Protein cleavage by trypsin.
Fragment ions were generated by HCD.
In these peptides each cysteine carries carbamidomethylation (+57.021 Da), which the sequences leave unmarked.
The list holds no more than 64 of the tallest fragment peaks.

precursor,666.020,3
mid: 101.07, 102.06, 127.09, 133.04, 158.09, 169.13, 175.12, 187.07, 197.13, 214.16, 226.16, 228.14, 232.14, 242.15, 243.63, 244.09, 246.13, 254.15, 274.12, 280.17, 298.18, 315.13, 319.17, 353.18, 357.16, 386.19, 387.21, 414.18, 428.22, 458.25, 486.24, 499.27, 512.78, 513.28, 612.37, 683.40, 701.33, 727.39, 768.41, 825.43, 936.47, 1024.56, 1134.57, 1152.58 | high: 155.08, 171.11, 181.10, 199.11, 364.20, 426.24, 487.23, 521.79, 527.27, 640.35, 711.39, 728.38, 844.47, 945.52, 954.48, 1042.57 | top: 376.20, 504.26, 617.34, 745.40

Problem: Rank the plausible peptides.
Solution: {"GPVCLLAGGEPTVQLQGSGR": "99%"}

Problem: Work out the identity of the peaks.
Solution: 101.07 is imm. Q, 102.06 is imm. E, 127.09 is a2+, 133.04 is imm. C(cam), 155.08 is b2+, 158.09 is y1-NH3+, 169.13 is int. PV-CO, 171.11 is int. PT-CO, 175.12 is y1+, 181.10 is int. PT-H2O, 187.07 is int. GE, 197.13 is int. PV, 199.11 is int. PT, 214.16 is int. QL-CO, 226.16 is a3+, 228.14 is int. VQ, 232.14 is y2+, 242.15 is int. QL, 243.63 is y5-H2O++, 244.09 is int. GGE, 246.13 is int. CL-CO, 254.15 is b3+, 274.12 is int. CL, 280.17 is int. PTV-H2O, 298.18 is int. PTV, 315.13 is int. AGGE, 319.17 is y3+, 357.16 is int. PVC, 364.20 is y7-H2O++, 376.20 is y4+, 386.19 is a4+, 387.21 is int. CLL, 414.18 is b4+, 426.24 is int. PTVQ, 458.25 is int. CLLA, 486.24 is y5-H2O+, 487.23 is y5-NH3+, 499.27 is a5+, 504.26 is y5+, 512.78 is y10-H2O++, 513.28 is y10-H2O++ iso1, 521.79 is y10++, 527.27 is b5+, 617.34 is y6+, 640.35 is b6+, 683.40 is a7+, 711.39 is b7+, 727.39 is y7-H2O+, 728.38 is y7-NH3+, 745.40 is y7+, 768.41 is b8+, 825.43 is b9+, 844.47 is y8+, 936.47 is b10-H2O+, 945.52 is y9+, 954.48 is b10+, 1024.56 is y10-H2O+, 1042.57 is y10+, 1134.57 is b12-H2O+, 1152.58 is b12+

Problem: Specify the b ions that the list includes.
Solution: b2, b3, b4, b5, b6, b7, b8, b9, b10 and b12.

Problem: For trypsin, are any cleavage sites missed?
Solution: Count: 0.